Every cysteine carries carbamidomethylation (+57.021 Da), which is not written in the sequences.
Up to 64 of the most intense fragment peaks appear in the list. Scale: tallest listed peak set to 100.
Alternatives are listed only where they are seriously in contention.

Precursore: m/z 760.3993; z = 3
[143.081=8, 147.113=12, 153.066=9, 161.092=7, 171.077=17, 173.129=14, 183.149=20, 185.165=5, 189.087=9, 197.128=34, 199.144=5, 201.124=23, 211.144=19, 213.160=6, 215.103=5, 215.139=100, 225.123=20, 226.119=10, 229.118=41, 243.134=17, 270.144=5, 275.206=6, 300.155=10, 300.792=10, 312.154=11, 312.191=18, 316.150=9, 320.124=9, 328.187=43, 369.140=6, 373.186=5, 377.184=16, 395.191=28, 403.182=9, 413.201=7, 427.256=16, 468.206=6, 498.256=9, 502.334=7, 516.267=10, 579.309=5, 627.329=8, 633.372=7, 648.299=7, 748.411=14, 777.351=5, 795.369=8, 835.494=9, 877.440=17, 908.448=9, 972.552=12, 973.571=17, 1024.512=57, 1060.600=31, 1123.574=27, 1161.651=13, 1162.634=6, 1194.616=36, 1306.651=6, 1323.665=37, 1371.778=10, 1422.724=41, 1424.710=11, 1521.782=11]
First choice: ELSTVDLVVEAVFEDMNLKK
How sure: 0.99
Modified residues: none | Calculated monoisotopic mass: 2278.1767 Da | Error: -0.3 ppm | Intensity explained: 64% | Backbone bonds with an ion: 13 of 19 | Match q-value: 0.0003 | Taxon: Rattus norvegicus | Precursor neutral mass: 2278.176 Da
Annotated peaks: 147.11 y1+, 275.21 y2+, 502.33 y4+, 633.37 y5+, 748.41 y6+, 877.44 y7+, 1024.51 y8+, 1123.57 y9+, 1194.62 y10+, 1323.67 y11+, 1422.72 y12+, 1521.78 y13+, 243.13 b2+, 1306.65 y11-NH3+, 225.12 b2-H2O+, 312.15 b3-H2O+, 413.20 b4-H2O+, 215.14 a2+, 161.09 int. ST-CO, 171.08 int. ST-H2O, 173.13 int. LS-CO, 185.17 int. LV-CO, 189.09 int. ST, 199.14 int. VV, 201.12 int. LS, 213.16 int. LV, 215.10 int. VD, 229.12 int. DL, 300.16 int. VEA, 316.15 int. TVD, 328.19 int. VDL, 403.18 int. STVD, 427.26 int. VDLV

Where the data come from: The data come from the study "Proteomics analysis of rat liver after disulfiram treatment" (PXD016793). Material from Rattus norvegicus was analysed. Experimental condition: strain: Sprague-Dawley; material: liver; treatment: disulfiram; dose: 100 mg/kg body weight; medium: standard diet; time: 12 weeks. Proteolysis was carried out with trypsin. The instrument in this experiment was Q Exactive; ions were fragmented by HCD.